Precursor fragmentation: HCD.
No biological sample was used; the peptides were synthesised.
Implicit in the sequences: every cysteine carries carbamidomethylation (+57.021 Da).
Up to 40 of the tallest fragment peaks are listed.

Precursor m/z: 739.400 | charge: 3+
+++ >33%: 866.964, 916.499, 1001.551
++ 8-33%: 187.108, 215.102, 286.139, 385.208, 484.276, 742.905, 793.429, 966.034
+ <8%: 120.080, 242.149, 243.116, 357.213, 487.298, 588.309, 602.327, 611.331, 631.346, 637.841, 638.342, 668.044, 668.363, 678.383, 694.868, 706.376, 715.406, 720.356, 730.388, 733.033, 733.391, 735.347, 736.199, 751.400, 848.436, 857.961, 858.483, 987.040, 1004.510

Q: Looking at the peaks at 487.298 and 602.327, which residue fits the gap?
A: The spacing of 115.029 matches aspartate (D), whose residue mass is 115.027.

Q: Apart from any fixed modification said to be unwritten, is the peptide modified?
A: Modifications to report: none.

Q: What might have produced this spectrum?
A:
  DVAVVFTEEELRLLDLAQR - 99%

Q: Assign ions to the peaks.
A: {"120.080": "imm. F", "187.108": "a(2)", "215.102": "b(2)", "286.139": "b(3)", "357.213": "a(4)", "385.208": "b(4)", "484.276": "b(5)", "487.298": "y(4)", "602.327": "y(5)", "631.346": "b(6)", "678.383": "y(11) 2+", "715.406": "y(6)", "733.391": "p-H2O 3+", "742.905": "y(12) 2+", "751.400": "b(13) 2+", "793.429": "y(13) 2+", "857.961": "y(14)-H2O 2+", "866.964": "y(14) 2+", "916.499": "y(15) 2+", "966.034": "y(16) 2+", "1001.551": "y(17) 2+"}

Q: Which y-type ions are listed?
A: y4, y5, y6, y11, y12, y13, y14, y15, y16 and y17.